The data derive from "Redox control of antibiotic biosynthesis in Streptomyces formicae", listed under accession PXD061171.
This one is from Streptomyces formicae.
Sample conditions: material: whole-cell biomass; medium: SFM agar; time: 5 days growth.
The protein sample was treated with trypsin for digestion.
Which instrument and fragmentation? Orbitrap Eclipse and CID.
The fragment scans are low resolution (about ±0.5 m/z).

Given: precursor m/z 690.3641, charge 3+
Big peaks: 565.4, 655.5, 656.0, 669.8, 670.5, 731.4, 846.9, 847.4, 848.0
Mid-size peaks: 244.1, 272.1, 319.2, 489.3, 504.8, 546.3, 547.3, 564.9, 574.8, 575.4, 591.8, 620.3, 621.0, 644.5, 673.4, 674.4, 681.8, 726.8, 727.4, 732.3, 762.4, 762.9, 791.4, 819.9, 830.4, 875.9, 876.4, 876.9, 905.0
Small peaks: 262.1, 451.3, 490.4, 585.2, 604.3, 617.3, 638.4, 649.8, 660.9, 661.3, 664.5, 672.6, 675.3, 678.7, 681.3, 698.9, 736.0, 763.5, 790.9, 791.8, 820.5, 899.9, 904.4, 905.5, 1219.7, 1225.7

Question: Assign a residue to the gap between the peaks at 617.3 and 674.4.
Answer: Difference 57.1, in line with glycine (G) (residue mass 57.0).

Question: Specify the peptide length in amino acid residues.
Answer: Residues: 19.

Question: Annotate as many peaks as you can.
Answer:
262.1	y2 +SR
319.2	y3 +G
489.3	y5 +GI
546.3	y6 +G
617.3	y7 +A
674.4	y8 +G
731.4	y9 +G
830.4	y10 +V
451.3	y11^2 +A
565.4	b2 +[TMTpro]-FI
504.8	b7^2
620.3	b9^2 +C[Carbamidomethyl]A
669.8	b10^2 +V
726.8	b12^2 +GG
762.4	b13^2 +A
790.9	b14^2 +G
819.9	b15^2 +G
876.4	b16^2 +I
904.4	b17^2 +G
244.1	y2-H2O
820.5	b5-H2O
660.9	b10-H2O^2
490.4	y5 iso1
547.3	y6 iso1
675.3	y8 iso1
732.3	y9 iso1

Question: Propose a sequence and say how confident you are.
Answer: [TMTpro]-FIASDLGC[Carbamidomethyl]AVGGAGGIGSR
Assignment confidence: secure, 99%

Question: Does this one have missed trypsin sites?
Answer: The peptide contains none.

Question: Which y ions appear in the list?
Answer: y2, y3, y5, y6, y7, y8, y9, y10 and y11.

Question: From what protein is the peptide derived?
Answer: Uncharacterized protein (KY5_4364, A0A291QCN0), residues 125 to 143.

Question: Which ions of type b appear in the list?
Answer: b2, b7, b9, b10, b12, b13, b14, b15, b16 and b17.